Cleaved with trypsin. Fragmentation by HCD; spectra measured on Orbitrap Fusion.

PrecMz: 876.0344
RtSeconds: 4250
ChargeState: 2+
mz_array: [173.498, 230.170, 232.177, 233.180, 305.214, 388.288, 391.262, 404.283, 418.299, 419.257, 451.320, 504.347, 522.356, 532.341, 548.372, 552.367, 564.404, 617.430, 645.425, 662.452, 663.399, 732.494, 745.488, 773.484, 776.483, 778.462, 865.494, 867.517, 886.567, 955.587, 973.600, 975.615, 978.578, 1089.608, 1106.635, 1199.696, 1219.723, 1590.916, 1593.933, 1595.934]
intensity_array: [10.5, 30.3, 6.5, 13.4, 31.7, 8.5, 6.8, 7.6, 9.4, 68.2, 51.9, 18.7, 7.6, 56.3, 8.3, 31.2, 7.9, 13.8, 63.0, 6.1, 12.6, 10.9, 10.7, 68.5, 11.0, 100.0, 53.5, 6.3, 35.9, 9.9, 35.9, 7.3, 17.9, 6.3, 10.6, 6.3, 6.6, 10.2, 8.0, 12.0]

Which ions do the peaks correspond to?
451.320 -> y1 +K(+304.21); 552.367 -> y2 +T; 778.462 -> y4 +PE; 865.494 -> y5 +S; 978.578 -> y6 +L; 1106.635 -> y7 +Q; 1219.723 -> y8 +L; 419.257 -> b1 +(+304.21)-N; 532.341 -> b2 +L; 645.425 -> b3 +L; 773.484 -> b4 +Q; 886.567 -> b5 +L; 973.600 -> b6 +S; 1199.696 -> b8 +PE; 663.399 -> y3-H2O; 1089.608 -> y7-NH3; 955.587 -> b6-H2O; 391.262 -> a1; 504.347 -> a2; 617.430 -> a3; 745.488 -> a4; 867.517 -> precursor-NH3²⁺; 305.214 -> cleaved tag

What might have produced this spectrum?
(+304.21)-NLLQLSPETK(+304.21) (prob. 99%)

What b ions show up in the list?
b1, b2, b3, b4, b5, b6 and b8.